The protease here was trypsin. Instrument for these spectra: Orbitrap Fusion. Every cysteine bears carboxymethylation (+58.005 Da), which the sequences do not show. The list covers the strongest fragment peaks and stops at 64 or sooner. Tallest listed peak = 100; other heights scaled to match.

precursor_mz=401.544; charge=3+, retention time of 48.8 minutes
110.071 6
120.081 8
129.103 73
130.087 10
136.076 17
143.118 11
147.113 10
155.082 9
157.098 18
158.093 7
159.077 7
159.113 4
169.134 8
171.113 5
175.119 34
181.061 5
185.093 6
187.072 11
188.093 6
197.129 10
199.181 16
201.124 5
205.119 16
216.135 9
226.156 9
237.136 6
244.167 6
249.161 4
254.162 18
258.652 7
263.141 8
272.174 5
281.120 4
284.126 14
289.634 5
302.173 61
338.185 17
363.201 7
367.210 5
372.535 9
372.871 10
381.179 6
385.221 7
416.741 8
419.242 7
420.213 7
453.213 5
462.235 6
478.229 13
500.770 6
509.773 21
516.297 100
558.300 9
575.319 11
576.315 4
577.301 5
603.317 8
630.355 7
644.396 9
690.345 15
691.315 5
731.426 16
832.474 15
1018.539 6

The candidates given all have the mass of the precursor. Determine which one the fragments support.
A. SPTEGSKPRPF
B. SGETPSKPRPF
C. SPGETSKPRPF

C, sequence SPGETSKPRPF. Count of matched b and y ions: 10 for A, 7 for B and 12 for C.

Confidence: 0.99
Ions assigned: 516.297: y4, 509.773: y9 2+, 157.098: a2, 731.426: y6, 832.474: y7, 284.126: internal PGE, 372.871: y10 3+ iso1, 372.535: y10 3+, 558.300: y10 2+, 644.396: y5, 263.141: y2, 120.081: imm(F), 416.741: y7 2+, 258.652: y4 2+, 419.242: y3, 462.235: b9-NH3 2+, 185.093: b2, 500.770: y9-H2O 2+, 1018.539: y9